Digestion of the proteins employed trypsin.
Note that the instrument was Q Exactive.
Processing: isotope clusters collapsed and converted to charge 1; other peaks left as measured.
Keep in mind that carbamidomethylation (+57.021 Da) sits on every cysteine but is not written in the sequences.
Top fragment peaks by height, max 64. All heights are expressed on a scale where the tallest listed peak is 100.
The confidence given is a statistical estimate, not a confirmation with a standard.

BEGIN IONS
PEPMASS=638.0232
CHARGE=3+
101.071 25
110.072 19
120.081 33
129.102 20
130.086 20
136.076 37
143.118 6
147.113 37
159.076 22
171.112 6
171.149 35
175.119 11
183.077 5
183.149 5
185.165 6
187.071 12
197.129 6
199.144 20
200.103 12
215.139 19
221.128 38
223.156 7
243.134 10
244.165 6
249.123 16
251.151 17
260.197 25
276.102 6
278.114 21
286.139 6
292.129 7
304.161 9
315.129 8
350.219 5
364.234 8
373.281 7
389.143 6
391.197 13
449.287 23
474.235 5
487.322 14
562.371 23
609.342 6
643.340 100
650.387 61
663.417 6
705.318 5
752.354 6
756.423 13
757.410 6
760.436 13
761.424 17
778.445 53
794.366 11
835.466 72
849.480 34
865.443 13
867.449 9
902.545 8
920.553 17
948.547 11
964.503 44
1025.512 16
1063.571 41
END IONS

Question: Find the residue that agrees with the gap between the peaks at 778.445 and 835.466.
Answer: The observed gap, 57.021, agrees with the residue mass of glycine (G), 57.021.

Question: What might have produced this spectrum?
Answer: VVIHLTDGLDAQYNILK [firm, 99%]

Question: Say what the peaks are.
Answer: 147.113 is y1, 260.197 is y2, 373.281 is y3, 487.322 is y4, 244.165 is y4^2, 650.387 is y5, 849.480 is y7, 964.503 is y8, 199.144 is b2, 449.287 is b4, 562.371 is b5, 663.417 is b6, 778.445 is b7, 835.466 is b8, 948.547 is b9, 1063.571 is b10, 129.102 is y1-H2O, 130.086 is y1-NH3, 761.424 is y6-NH3, 760.436 is b7-H2O, 171.149 is a2, 920.553 is a9, 143.118 is internal GL-CO, 159.076 is internal DA-CO, 171.112 is internal GL, 187.071 is internal DA, 197.129 is internal LT-H2O, 200.103 is internal AQ, 215.139 is internal LT, 223.156 is internal IH-CO, 251.151 is internal IH, 278.114 is internal YN, 286.139 is internal DGL, 292.129 is internal QY, 315.129 is internal DAQ, 350.219 is internal VIH, 364.234 is internal IHL, 391.197 is internal YNI, 101.071 is imm Q, 110.072 is imm H, 136.076 is imm Y

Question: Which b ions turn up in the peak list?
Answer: b2, b4, b5, b6, b7, b8, b9 and b10.

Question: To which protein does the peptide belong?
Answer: Uncharacterized protein col6a3 isoform X1 (col6a3, A0AC58GGD6), residues 12519 to 12535.